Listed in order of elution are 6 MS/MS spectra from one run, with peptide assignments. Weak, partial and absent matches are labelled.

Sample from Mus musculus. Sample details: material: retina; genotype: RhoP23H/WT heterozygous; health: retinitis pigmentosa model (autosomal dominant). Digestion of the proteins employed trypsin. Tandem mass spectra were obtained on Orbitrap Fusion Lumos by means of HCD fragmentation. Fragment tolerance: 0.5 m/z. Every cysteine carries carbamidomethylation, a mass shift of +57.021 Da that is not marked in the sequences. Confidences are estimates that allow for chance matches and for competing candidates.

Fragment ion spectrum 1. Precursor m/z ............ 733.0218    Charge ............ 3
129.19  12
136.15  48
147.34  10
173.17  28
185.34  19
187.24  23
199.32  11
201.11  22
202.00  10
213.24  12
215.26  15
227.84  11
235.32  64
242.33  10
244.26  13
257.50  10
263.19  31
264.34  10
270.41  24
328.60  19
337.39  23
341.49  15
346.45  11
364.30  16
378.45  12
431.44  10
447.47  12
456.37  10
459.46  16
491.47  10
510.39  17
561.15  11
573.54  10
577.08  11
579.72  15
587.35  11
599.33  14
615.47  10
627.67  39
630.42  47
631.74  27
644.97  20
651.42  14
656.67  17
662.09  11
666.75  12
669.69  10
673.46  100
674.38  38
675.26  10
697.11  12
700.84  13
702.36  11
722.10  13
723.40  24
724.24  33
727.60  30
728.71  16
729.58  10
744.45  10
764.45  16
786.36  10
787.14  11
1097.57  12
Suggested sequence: IRLDNGNCDQVFICICAK at M+1 (0.45); else QQVPPRTSFRMDSSGPDYK at M+1 (0.10)
Another sequence also explains some of the peaks.
Assigned peaks, assuming the first:
129.19  12 y1-18
136.15  48 none
147.34  10 none
173.17  28 none
185.34  19 none
187.24  23 none
199.32  11 none
201.11  22 y2-17
202.00  10 none
213.24  12 none
215.26  15 none
227.84  11 none
235.32  64 none
242.33  10 none
244.26  13 none
257.50  10 none
263.19  31 none
264.34  10 none
270.41  24 none
328.60  19 none
337.39  23 none
341.49  15 none
346.45  11 none
364.30  16 none
378.45  12 none
431.44  10 none
447.47  12 none
456.37  10 y7^2
459.46  16 none
491.47  10 none
510.39  17 none
561.15  11 none
573.54  10 none
577.08  11 none
579.72  15 none
587.35  11 none
599.33  14 none
615.47  10 none
627.67  39 y10^2
630.42  47 none
631.74  27 none
644.97  20 none
651.42  14 y5 or b6-18
656.67  17 none
662.09  11 none
666.75  12 none
669.69  10 none
673.46  100 none
674.38  38 none
675.26  10 none
697.11  12 none
700.84  13 none
702.36  11 none
722.10  13 none
723.40  24 none
724.24  33 none
727.60  30 none
728.71  16 none
729.58  10 none
744.45  10 none
764.45  16 y6 or y12^2
786.36  10 none
787.14  11 none
1097.57  12 none

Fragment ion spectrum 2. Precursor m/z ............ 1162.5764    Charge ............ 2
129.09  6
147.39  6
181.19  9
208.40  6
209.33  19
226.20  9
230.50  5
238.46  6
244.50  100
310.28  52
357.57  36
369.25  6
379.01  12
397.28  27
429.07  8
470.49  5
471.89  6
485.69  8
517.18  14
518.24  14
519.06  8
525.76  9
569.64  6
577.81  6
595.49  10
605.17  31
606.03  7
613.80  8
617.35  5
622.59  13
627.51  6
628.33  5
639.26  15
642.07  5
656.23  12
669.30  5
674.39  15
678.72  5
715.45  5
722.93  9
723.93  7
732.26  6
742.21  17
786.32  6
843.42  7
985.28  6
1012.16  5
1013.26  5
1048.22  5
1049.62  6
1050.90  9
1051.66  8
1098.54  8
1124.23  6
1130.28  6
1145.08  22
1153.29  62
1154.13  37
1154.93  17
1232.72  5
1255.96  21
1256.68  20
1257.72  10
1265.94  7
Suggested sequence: QPPPDSSEETPPTTQNFIIPK at M+1 (0.50); else QPPPDSSEETPPTTQN(deam)FIIPK (0.35)
The 1 Da shift has two readings: isotope or deamidation.
Assigned peaks, assuming the first:
129.09  6 none
147.39  6 y1
181.19  9 none
208.40  6 b2-18
209.33  19 b2-17
226.20  9 b2
230.50  5 none
238.46  6 none
244.50  100 y2
310.28  52 none
357.57  36 y3
369.25  6 none
379.01  12 none
397.28  27 none
429.07  8 none
470.49  5 y4
471.89  6 none
485.69  8 none
517.18  14 none
518.24  14 none
519.06  8 none
525.76  9 none
569.64  6 none
577.81  6 none
595.49  10 none
605.17  31 none
606.03  7 none
613.80  8 none
617.35  5 none
622.59  13 b6
627.51  6 none
628.33  5 none
639.26  15 none
642.07  5 none
656.23  12 none
669.30  5 none
674.39  15 none
678.72  5 none
715.45  5 none
722.93  9 none
723.93  7 none
732.26  6 none
742.21  17 none
786.32  6 none
843.42  7 none
985.28  6 none
1012.16  5 none
1013.26  5 none
1048.22  5 none
1049.62  6 none
1050.90  9 none
1051.66  8 none
1098.54  8 y20^2
1124.23  6 none
1130.28  6 none
1145.08  22 none
1153.29  62 precursor-18^2
1154.13  37 none
1154.93  17 none
1232.72  5 none
1255.96  21 y11
1256.68  20 none
1257.72  10 none
1265.94  7 none

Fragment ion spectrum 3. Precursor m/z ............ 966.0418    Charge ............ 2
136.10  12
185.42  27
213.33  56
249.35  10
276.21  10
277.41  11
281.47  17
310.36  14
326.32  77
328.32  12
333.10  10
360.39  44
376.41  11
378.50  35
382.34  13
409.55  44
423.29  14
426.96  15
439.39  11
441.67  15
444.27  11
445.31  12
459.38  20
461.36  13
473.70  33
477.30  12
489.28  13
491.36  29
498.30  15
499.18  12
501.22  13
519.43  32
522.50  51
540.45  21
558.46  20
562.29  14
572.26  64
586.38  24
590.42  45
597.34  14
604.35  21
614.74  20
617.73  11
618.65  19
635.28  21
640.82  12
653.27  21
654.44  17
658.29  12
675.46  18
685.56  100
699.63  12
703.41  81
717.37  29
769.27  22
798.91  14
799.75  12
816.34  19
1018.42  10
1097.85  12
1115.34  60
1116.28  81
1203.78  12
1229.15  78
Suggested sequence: LVLYTILPN(deam)GEVVGDTVK (0.95)
Assigned peaks:
136.10  12 immonium Y
185.42  27 a2
213.33  56 b2
249.35  10 none
276.21  10 none
277.41  11 none
281.47  17 none
310.36  14 none
326.32  77 b3
328.32  12 none
333.10  10 none
360.39  44 none
376.41  11 none
378.50  35 none
382.34  13 none
409.55  44 none
423.29  14 none
426.96  15 none
439.39  11 none
441.67  15 none
444.27  11 y4-18
445.31  12 y4-17
459.38  20 none
461.36  13 a4
473.70  33 none
477.30  12 none
489.28  13 b4
491.36  29 none
498.30  15 none
499.18  12 none
501.22  13 none
519.43  32 y5
522.50  51 none
540.45  21 none
558.46  20 y11^2
562.29  14 a5
572.26  64 b5-18
586.38  24 none
590.42  45 b5
597.34  14 none
604.35  21 none
614.74  20 none
617.73  11 none
618.65  19 y6
635.28  21 none
640.82  12 none
653.27  21 none
654.44  17 none
658.29  12 none
675.46  18 a6
685.56  100 b6-18
699.63  12 none
703.41  81 b6
717.37  29 y7
769.27  22 none
798.91  14 none
799.75  12 none
816.34  19 b7
1018.42  10 y10
1097.85  12 none
1115.34  60 y11
1116.28  81 none
1203.78  12 none
1229.15  78 none

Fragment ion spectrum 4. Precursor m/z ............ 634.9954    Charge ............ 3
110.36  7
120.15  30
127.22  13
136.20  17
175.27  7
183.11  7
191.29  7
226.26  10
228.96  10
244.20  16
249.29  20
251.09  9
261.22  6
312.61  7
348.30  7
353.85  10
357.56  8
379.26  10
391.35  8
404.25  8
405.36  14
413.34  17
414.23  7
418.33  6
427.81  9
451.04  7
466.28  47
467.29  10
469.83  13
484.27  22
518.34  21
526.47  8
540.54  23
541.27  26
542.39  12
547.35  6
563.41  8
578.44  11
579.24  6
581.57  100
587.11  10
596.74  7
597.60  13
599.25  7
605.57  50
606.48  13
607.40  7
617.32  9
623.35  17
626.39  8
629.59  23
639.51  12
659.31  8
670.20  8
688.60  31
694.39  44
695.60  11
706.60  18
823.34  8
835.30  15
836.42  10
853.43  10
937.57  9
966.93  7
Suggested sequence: not identified

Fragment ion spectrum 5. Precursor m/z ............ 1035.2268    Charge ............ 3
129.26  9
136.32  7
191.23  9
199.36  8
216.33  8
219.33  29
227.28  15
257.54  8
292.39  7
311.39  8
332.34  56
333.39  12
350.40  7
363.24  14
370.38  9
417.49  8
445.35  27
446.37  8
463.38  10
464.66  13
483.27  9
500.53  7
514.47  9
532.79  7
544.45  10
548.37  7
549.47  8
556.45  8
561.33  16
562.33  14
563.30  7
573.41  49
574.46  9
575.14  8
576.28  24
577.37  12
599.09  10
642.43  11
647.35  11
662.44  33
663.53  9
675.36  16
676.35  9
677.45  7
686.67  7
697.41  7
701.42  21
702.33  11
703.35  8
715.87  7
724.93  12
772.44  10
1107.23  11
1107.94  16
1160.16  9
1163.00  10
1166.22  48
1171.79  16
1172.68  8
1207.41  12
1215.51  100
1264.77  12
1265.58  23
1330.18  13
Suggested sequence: AFLLMVSQ(deam)YQQPQENEVAVLLKPISEK (0.25); else AFLLMVSQYQQPQEN(deam)EVAVLLKPISEK (0.20); else AFLLMVSQYQ(deam)QPQENEVAVLLKPISEK (0.10); else AFLLMVSQYQQPQENEVAVLLKPISEK at M+1 (0.10)
Assigned peaks, assuming the first:
129.26  9 y1-18
136.32  7 immonium Y
191.23  9 a2
199.36  8 none
216.33  8 none
219.33  29 b2
227.28  15 none
257.54  8 none
292.39  7 none
311.39  8 none
332.34  56 b3
333.39  12 none
350.40  7 none
363.24  14 y3
370.38  9 none
417.49  8 none
445.35  27 b4
446.37  8 b4 13C
463.38  10 none
464.66  13 y8^2
483.27  9 none
500.53  7 none
514.47  9 none
532.79  7 none
544.45  10 none
548.37  7 a5
549.47  8 y10^2
556.45  8 y5-17
561.33  16 none
562.33  14 none
563.30  7 none
573.41  49 y5
574.46  9 y5 13C
575.14  8 none
576.28  24 b5
577.37  12 b5 13C
599.09  10 y11^2 or y16^3
642.43  11 none
647.35  11 none
662.44  33 none
663.53  9 none
675.36  16 b6
676.35  9 b6 13C
677.45  7 none
686.67  7 none
697.41  7 none
701.42  21 y6
702.33  11 y6 13C
703.35  8 none
715.87  7 none
724.93  12 none
772.44  10 none
1107.23  11 y19^2
1107.94  16 none
1160.16  9 none
1163.00  10 none
1166.22  48 none
1171.79  16 y20^2
1172.68  8 none
1207.41  12 none
1215.51  100 y21^2
1264.77  12 y22^2
1265.58  23 none
1330.18  13 y23^2

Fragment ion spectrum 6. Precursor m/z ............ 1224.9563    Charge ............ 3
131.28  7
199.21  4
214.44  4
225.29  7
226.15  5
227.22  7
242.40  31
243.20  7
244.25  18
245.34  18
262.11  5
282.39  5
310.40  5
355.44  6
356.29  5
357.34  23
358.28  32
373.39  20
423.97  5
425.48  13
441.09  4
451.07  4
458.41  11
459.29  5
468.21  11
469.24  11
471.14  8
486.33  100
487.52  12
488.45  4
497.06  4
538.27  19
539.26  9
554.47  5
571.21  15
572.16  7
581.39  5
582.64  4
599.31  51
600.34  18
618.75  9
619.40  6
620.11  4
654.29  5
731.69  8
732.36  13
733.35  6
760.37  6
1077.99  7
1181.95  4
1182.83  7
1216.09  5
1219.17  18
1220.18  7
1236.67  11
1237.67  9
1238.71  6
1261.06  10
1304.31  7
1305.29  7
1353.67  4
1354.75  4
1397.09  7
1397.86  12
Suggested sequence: IQDEIPALSVSRPQ(deam)TGLSFLGPEPEDLEDLYSR (0.20); else IQDEIPALSVSRPQTGLSFLGPEPEDLEDLYSR at M+1 (0.15)
Assigned peaks, assuming the first:
131.28  7 none
199.21  4 none
214.44  4 none
225.29  7 b2-17
226.15  5 none
227.22  7 none
242.40  31 b2
243.20  7 none
244.25  18 y2-18
245.34  18 y2-17
262.11  5 y2
282.39  5 none
310.40  5 none
355.44  6 none
356.29  5 none
357.34  23 b3
358.28  32 none
373.39  20 none
423.97  5 none
425.48  13 y3
441.09  4 none
451.07  4 none
458.41  11 a4
459.29  5 none
468.21  11 b4-18
469.24  11 b4-17
471.14  8 none
486.33  100 b4
487.52  12 b4 13C
488.45  4 none
497.06  4 none
538.27  19 y4
539.26  9 none
554.47  5 none
571.21  15 none
572.16  7 none
581.39  5 b5-18
582.64  4 none
599.31  51 b5
600.34  18 b5 13C
618.75  9 y10^2
619.40  6 none
620.11  4 none
654.29  5 none
731.69  8 none
732.36  13 none
733.35  6 none
760.37  6 none
1077.99  7 none
1181.95  4 none
1182.83  7 y21^2
1216.09  5 none
1219.17  18 none
1220.18  7 none
1236.67  11 y10
1237.67  9 y10 13C
1238.71  6 none
1261.06  10 y22^2
1304.31  7 y23^2
1305.29  7 none
1353.67  4 y24^2
1354.75  4 none
1397.09  7 none
1397.86  12 none